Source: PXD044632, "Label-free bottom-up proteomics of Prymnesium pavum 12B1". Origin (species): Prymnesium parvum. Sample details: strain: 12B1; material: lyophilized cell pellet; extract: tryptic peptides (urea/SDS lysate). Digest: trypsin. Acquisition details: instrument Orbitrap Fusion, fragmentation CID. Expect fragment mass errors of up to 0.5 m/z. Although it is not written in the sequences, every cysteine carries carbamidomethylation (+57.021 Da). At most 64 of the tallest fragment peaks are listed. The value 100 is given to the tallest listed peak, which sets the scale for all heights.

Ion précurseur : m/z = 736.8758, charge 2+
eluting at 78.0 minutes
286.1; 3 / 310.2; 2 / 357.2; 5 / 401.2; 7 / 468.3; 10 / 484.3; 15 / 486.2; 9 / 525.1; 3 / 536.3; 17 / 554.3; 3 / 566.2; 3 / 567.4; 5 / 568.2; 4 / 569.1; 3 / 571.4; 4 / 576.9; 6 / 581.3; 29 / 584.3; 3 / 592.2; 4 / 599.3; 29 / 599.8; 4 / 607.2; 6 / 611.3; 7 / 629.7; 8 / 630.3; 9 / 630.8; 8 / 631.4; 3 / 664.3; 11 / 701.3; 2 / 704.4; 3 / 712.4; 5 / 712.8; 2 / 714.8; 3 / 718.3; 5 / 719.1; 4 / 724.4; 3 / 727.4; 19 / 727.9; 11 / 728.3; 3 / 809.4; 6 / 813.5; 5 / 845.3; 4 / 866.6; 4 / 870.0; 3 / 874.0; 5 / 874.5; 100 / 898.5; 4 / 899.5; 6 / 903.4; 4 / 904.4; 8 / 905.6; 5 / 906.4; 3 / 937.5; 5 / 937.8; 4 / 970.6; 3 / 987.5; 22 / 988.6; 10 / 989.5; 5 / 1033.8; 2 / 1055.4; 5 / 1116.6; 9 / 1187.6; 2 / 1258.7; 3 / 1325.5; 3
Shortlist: {"TLAAELPLGAGGSCR": "99%"}
Mods: only the fixed ones
Chemical formula: C61H105N19O21S
Precursor mass error: -5.6 ppm
Bond coverage: 8 of 14
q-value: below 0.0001
Taxon: Prymnesium parvum
Residues the ladder does not order: T1-L2, P7-L8, G11-R15
Peak identities: b3 = 286.1, b4 = 357.2, b5-H2O = 468.3, b5 = 486.2, y5 = 536.3, a6 = 571.4, b6-H2O = 581.3, b6 = 599.3, y6 = 607.2, y13(2+) = 630.3, y7 = 664.3, p-H2O(2+) = 727.9, b8 = 809.4, b9 = 866.6, y9 = 874.5, b10 = 937.5, y10 = 987.5, y10 iso1 = 988.6, y11 = 1116.6, y12 = 1187.6, y13 = 1258.7